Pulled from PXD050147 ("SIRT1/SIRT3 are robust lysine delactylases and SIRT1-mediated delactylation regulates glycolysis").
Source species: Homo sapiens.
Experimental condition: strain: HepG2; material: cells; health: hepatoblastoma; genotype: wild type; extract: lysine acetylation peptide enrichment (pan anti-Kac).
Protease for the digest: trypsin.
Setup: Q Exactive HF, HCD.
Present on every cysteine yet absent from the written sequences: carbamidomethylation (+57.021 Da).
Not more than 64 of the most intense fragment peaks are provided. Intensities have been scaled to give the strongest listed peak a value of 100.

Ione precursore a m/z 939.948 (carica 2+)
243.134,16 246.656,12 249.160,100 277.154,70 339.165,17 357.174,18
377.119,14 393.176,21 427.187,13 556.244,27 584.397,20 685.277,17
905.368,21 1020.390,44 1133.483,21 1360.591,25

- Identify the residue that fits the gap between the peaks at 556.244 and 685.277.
  The peaks are 129.033 apart, matching glutamate (E) with residue mass 129.043.

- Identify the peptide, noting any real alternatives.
  1) IYLEGK[Acetyl]IDYGEYMDK, 99%

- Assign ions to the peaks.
  243.134 [int LE]; 249.160 [a(2)]; 277.154 [b(2)]; 339.165 [int EGK[Acetyl]-H2O]; 357.174 [int EGK[Acetyl]]; 393.176 [y(3)]; 556.244 [y(4)]; 685.277 [y(5)]; 905.368 [y(7)]; 1020.390 [y(8)]; 1133.483 [y(9)]; 1360.591 [y(11)]

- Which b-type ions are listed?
  b2.